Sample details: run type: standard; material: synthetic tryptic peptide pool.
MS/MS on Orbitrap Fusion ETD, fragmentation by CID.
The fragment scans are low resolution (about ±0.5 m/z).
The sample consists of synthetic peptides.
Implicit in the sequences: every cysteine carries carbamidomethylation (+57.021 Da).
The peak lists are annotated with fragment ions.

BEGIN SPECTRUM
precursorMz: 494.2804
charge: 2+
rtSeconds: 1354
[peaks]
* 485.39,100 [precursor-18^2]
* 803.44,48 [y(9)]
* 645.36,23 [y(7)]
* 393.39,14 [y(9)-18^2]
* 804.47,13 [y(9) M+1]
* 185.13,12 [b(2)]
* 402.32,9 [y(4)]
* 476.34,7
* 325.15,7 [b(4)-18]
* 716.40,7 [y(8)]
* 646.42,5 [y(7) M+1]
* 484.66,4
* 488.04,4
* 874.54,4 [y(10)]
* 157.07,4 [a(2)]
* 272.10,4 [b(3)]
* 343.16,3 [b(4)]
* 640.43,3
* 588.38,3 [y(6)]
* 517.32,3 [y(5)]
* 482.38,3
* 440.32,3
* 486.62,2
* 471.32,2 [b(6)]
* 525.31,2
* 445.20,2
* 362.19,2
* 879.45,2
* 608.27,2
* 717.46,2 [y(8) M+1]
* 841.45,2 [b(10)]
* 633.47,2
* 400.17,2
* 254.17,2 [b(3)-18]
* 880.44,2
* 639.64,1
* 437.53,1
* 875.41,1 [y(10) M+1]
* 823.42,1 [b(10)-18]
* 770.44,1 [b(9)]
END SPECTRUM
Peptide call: IASAGADALAK
Certainty: 99%
Also possible: nothing close
Modified residues: none | Molecular formula: C42H74N12O15 | Calculated monoisotopic mass: 986.5397 Da | Measured neutral mass: 986.546 Da | Peptide ends: one end was not made by the enzyme